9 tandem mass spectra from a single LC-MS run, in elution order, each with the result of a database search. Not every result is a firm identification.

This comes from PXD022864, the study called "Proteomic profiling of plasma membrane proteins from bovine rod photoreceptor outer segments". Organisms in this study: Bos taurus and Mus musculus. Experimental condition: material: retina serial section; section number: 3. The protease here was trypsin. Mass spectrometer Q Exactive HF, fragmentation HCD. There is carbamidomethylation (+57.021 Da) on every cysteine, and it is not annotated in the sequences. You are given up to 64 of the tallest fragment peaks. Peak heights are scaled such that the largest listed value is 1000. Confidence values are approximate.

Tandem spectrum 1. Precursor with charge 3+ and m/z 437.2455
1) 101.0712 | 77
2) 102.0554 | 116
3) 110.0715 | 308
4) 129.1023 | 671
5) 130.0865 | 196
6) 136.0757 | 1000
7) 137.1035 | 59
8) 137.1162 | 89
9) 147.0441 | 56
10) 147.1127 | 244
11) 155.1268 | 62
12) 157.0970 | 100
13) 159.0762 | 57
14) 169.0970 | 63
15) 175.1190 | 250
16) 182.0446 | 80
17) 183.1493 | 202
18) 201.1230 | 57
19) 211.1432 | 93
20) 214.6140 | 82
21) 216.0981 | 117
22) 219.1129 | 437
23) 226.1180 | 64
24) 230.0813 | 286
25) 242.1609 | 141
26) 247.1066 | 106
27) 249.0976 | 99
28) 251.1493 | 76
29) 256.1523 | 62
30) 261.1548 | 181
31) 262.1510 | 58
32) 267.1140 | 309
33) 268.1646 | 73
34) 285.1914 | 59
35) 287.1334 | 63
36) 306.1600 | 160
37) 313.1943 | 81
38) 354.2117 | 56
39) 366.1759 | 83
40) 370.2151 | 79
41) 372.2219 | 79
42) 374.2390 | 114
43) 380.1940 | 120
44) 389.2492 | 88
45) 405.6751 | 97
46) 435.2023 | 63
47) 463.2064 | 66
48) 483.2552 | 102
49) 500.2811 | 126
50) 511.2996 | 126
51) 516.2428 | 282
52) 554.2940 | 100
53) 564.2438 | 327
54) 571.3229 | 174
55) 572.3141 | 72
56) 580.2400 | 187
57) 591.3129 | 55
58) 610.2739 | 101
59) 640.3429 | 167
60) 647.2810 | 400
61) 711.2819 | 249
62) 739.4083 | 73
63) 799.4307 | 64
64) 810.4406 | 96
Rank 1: no peptide assigned

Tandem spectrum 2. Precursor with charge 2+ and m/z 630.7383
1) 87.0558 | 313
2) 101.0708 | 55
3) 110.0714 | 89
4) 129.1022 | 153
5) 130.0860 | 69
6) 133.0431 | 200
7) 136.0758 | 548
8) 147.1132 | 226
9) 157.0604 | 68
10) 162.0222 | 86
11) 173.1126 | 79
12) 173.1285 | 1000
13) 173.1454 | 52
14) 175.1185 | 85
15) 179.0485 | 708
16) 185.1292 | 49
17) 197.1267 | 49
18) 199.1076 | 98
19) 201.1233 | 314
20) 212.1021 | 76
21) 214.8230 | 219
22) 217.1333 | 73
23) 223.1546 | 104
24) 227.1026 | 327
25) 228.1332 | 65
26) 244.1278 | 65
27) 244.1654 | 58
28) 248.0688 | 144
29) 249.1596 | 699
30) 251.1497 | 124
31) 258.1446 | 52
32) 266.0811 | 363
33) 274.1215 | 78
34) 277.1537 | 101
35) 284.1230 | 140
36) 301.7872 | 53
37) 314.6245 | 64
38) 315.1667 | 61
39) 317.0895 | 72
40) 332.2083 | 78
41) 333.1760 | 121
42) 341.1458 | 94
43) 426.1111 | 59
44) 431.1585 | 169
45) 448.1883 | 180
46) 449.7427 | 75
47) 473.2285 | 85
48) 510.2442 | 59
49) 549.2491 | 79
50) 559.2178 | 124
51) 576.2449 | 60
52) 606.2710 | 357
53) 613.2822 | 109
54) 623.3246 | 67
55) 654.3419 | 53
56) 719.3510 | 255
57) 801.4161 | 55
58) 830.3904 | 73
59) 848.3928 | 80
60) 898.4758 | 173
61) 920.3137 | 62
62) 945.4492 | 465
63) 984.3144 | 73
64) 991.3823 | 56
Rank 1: none found

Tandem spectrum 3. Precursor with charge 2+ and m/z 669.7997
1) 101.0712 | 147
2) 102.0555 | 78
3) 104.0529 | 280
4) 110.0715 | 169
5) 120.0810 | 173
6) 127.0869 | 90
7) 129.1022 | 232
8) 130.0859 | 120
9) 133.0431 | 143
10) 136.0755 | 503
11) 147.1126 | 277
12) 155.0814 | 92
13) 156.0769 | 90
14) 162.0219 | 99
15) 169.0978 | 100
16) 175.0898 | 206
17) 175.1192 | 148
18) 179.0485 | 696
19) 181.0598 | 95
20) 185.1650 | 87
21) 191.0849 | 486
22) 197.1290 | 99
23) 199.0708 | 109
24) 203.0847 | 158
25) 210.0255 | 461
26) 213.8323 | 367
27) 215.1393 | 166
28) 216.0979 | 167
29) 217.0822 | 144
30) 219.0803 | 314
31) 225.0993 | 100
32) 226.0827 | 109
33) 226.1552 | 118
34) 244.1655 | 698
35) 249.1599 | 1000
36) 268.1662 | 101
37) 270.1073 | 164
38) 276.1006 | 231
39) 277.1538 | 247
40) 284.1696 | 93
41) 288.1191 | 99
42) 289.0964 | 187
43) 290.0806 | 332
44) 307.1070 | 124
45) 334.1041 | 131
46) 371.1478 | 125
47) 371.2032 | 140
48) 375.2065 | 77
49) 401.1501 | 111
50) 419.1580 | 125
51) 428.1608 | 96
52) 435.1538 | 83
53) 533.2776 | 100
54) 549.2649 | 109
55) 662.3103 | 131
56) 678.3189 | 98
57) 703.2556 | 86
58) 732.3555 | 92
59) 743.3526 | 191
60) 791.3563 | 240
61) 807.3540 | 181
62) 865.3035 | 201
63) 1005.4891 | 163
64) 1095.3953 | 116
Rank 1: unassigned

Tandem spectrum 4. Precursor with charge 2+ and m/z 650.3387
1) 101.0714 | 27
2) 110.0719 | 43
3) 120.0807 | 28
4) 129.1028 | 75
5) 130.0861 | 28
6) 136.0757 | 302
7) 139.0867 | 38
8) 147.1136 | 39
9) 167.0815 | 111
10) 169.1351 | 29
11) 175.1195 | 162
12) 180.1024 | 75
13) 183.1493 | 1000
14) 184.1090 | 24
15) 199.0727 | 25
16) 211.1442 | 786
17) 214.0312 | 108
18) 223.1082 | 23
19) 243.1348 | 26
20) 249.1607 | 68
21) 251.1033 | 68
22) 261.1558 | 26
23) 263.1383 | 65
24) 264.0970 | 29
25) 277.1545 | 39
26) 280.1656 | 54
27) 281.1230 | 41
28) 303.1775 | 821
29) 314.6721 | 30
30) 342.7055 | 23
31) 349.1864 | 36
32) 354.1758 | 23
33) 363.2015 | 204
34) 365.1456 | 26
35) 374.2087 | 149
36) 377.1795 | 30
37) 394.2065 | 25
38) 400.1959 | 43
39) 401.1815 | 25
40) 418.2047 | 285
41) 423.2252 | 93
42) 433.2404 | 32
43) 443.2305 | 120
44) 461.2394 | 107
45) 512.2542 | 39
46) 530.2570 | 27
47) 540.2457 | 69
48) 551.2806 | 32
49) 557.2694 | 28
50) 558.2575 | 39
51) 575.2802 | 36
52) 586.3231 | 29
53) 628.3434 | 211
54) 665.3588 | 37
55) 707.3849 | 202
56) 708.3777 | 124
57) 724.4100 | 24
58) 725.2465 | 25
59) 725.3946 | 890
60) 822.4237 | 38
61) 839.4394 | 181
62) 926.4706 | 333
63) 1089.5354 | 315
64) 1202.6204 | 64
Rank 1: no reliable match

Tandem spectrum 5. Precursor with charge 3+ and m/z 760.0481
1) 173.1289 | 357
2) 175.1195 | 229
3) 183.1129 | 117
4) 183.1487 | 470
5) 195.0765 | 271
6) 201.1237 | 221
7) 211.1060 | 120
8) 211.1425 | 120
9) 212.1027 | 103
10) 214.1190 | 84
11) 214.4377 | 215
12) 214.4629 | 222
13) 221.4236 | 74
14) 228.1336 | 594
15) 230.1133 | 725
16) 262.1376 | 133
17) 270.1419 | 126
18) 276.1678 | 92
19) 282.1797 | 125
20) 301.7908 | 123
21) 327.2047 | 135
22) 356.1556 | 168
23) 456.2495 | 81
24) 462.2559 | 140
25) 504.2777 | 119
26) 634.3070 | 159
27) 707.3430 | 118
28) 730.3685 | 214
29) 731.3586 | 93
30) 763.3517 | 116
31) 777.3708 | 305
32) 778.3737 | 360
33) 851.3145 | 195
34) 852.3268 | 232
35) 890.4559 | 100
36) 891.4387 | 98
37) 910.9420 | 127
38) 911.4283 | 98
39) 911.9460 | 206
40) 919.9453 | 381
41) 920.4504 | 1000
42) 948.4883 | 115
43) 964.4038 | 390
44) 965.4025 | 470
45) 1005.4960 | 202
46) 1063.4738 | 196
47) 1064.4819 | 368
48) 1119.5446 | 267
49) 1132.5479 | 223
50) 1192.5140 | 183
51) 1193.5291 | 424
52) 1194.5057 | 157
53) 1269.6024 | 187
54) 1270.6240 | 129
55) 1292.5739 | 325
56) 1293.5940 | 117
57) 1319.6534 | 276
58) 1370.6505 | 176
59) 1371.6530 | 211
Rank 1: TQPLPGSNITHGALQEGDSLDK 0.90
Calculated monoisotopic mass: 2277.1237 Da | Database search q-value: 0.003 | Order taken from the database: T1-Q2, P3-L4, P5-I9, G12-Q15, G17-D18, S19-L20, D21-K22
Fragment annotation: 212.1027 b2-H2O, 230.1133 b2, 262.1376 y2, 356.1556 PGSN internal, 462.2559 y4, 634.3070 y6, 763.3517 y7, 778.3737 b8-NH3, 910.9420 y18-H2O++, 911.4283 y18-NH3++, 919.9453 y18++, 1132.5479 y11, 1269.6024 y12, 1370.6505 y13, 1371.6530 y13 isotope

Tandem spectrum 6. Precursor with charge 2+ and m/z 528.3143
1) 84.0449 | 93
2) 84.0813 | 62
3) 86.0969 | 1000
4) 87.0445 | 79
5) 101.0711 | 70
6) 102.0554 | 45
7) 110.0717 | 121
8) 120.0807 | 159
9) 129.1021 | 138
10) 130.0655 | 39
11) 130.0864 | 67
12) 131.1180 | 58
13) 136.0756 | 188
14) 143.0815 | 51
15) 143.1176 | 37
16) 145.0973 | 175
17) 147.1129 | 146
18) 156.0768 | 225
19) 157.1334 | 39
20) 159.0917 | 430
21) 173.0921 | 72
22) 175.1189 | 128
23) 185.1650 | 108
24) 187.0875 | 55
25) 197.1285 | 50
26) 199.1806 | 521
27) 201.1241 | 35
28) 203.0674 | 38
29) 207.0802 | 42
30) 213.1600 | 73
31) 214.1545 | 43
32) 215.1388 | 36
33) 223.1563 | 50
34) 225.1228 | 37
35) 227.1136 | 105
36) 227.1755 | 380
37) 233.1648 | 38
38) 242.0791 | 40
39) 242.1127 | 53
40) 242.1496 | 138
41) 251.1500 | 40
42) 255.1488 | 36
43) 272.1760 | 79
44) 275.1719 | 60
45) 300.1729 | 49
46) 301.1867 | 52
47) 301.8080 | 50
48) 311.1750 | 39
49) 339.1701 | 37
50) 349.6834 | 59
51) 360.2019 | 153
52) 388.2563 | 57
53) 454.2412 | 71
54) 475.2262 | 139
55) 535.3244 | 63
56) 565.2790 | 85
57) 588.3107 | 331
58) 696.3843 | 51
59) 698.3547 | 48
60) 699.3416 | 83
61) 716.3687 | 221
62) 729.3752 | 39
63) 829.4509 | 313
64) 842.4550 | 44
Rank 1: no peptide assigned

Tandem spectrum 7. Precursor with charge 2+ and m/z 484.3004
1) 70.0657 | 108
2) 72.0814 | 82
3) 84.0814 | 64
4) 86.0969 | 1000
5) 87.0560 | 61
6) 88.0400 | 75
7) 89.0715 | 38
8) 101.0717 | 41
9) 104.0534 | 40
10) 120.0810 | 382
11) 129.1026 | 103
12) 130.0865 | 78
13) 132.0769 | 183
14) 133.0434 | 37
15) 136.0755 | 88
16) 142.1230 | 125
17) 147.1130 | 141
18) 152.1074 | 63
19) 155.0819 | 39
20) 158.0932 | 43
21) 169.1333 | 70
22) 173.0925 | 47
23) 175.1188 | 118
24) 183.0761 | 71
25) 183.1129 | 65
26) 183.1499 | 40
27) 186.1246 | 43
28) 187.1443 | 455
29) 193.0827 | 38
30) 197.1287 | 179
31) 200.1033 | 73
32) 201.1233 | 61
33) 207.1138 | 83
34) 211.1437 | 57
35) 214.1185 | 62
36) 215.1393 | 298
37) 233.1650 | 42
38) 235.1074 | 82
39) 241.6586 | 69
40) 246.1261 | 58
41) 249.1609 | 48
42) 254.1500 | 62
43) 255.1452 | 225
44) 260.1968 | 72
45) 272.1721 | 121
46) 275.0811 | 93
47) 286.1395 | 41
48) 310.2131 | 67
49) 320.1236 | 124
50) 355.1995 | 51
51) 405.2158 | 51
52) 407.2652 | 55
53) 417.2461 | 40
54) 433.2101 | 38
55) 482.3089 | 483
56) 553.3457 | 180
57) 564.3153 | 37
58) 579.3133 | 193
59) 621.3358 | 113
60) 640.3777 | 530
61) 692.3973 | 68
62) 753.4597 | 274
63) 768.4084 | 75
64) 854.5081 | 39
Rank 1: LTISAPLPR 0.90
Calculated monoisotopic mass: 966.5862 Da | Order taken from the database: P6-L7
Fragment annotation: 70.0657 immonium P, 86.0969 immonium L/I, 158.0932 y1-NH3, 175.1188 y1, 183.1129 IS-H2O internal, 183.1499 PL-CO internal, 187.1443 a2, 197.1287 b2-H2O, 201.1233 IS internal, 211.1437 PL internal, 215.1393 b2, 241.6586 y4++, 255.1452 y2-NH3, 272.1721 y2, 310.2131 b3-H2O, 482.3089 y4, 553.3457 y5, 640.3777 y6, 753.4597 y7, 854.5081 y8

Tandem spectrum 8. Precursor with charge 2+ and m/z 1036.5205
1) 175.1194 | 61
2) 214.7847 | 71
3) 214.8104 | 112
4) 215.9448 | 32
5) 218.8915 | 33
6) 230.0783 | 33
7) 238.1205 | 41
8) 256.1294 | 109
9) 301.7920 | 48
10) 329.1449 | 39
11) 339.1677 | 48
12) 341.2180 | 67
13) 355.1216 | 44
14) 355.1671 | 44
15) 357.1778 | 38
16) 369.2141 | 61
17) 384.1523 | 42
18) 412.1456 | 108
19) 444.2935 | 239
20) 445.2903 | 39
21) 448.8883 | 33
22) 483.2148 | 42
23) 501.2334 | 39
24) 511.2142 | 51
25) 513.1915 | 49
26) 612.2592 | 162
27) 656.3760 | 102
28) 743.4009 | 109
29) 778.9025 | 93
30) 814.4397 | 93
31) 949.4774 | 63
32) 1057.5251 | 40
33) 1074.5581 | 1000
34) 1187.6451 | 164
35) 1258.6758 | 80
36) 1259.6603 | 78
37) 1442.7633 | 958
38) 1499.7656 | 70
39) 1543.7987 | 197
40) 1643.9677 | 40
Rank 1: EADGGVTPSALPYASPDAVVR 0.99
Calculated monoisotopic mass: 2071.0222 Da | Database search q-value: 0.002 | Order taken from the database: E1-V6, P8-S9, P12-Y13, P16-D17, A18-V20
Fragment annotation: 175.1194 y1, 230.0783 DGG internal, 238.1205 PSA-H2O internal, 256.1294 PSA internal, 329.1449 DGGV internal, 355.1216 b4-H2O, 357.1778 TPSA internal, 369.2141 PSAL internal, 412.1456 b5-H2O, 444.2935 y4, 511.2142 b6-H2O, 612.2592 b7-H2O, 656.3760 y6, 743.4009 y7, 814.4397 y8, 1057.5251 y10-NH3, 1074.5581 y10, 1187.6451 y11, 1258.6758 y12, 1442.7633 y14, 1543.7987 y15

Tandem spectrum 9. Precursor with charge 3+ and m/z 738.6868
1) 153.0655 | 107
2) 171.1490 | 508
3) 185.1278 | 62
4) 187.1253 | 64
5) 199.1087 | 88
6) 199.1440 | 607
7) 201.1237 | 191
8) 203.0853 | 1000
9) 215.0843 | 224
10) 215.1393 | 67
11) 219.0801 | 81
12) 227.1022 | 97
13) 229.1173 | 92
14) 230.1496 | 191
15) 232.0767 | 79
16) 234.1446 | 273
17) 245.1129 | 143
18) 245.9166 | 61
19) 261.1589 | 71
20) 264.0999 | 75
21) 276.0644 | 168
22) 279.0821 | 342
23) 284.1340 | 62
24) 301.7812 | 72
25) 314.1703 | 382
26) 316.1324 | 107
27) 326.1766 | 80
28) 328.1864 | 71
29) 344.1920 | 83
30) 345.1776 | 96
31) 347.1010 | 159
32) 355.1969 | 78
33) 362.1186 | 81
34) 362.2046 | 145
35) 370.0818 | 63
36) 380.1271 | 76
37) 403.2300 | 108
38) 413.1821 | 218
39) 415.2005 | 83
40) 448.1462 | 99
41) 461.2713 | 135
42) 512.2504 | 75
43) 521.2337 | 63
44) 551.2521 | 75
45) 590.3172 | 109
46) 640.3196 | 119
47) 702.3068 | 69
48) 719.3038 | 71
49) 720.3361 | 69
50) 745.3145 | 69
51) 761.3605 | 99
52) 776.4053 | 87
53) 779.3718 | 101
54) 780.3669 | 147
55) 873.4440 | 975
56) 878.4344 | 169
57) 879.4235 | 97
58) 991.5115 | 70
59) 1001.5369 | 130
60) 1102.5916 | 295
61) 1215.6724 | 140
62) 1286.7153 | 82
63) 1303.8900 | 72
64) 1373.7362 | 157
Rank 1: no reliable match